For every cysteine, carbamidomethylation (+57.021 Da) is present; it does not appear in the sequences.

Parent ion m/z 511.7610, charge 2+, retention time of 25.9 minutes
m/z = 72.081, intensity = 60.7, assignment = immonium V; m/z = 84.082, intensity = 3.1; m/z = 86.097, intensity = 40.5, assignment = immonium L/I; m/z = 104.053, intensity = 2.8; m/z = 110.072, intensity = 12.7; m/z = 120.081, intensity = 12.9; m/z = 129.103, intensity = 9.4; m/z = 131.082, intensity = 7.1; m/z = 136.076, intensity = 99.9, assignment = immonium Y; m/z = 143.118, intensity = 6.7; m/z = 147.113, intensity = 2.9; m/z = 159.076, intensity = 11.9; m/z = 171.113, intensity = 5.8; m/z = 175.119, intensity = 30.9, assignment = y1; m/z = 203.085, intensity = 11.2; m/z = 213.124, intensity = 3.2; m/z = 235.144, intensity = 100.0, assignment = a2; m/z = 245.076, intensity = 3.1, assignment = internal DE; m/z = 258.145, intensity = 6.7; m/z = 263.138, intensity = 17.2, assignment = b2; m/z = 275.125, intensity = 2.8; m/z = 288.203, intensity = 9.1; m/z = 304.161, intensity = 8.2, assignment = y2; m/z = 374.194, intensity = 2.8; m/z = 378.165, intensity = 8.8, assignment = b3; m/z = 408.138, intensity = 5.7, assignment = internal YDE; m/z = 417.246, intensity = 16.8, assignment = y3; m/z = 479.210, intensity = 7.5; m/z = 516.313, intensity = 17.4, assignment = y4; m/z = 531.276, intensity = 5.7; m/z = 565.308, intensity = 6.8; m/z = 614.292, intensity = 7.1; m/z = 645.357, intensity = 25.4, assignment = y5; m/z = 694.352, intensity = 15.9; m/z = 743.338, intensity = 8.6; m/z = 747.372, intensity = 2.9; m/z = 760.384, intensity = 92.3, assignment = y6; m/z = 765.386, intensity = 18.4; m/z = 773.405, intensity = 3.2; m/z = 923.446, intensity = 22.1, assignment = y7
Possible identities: {"VYDEVLER": "99%"}
Calculated mass: 1021.5080 Da
Bonds covered: 7 of 7
Organism: Psylliodes chrysocephalus
Measured neutral mass: 1021.507 Da

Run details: Species of origin: Psylliodes chrysocephalus. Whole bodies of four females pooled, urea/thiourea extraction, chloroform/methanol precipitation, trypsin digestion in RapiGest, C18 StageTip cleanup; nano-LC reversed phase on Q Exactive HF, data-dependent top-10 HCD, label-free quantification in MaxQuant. Conditions of this sample: material: whole body, adult females (pool of 4). The digesting enzyme was trypsin. Fragment ions were generated by HCD.